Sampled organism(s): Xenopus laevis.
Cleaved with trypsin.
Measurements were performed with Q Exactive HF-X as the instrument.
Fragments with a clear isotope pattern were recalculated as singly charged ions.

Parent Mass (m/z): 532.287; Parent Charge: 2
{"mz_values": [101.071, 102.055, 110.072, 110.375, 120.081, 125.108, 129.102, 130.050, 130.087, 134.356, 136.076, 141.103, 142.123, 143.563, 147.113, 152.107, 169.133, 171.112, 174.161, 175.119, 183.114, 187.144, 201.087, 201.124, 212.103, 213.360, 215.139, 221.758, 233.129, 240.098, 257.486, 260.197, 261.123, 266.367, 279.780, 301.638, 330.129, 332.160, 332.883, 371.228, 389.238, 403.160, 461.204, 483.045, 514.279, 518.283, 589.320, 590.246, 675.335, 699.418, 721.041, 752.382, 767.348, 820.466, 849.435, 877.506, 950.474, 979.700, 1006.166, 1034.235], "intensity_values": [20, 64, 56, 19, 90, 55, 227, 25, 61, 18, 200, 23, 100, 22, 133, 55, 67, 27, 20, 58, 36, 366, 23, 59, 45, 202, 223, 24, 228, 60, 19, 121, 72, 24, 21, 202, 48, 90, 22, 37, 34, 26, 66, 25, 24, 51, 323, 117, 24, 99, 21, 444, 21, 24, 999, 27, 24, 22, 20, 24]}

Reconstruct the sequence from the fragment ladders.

Taking the precursor at m/z 532.287 with its charge of 2+, we get a neutral mass of 1062.559 Da.

y series, C-terminal residue first, counted from water plus a proton (19.018):
y1 147.113: +128.095 = K
y2 260.197: +113.084 = L/I
y3 389.238: +129.041 = E
y4 518.283: +129.045 = E
y5 589.320: +71.037 = A
y6 752.382: +163.062 = Y
y7 849.435: +97.053 = P
y8 950.474: +101.039 = T
Step from the last y ion to MH+: 113.09 = L/I

b series from the N-terminal end, starting value H+ (1.007):
b2 215.139: +214.132 = a gap (could be L/I + T, in either order)
b? 675.335: +460.196 = a gap, left open
Final b -> MH+ less water: 370.22 = a gap, left open

The match is LTPYAEELK (calculated mass 1062.560 Da). The ladders do not distinguish L from I.

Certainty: confident, 99%
Fragment matches: 147.113 y1 | 260.197 y2 | 389.238 y3 | 518.283 y4 | 589.320 y5 | 752.382 y6 | 849.435 y7 | 950.474 y8 | 215.139 b2 | 675.335 b6 | 129.102 y1-H2O | 130.087 y1-NH3 | 371.228 y3-H2O | 187.144 a2 | 201.087 internal AE | 233.129 internal PY-CO | 261.123 internal PY | 330.129 internal AEE | 332.160 internal PYA | 461.204 internal PYAE | 590.246 internal PYAEE | 102.055 imm. E | 136.076 imm. Y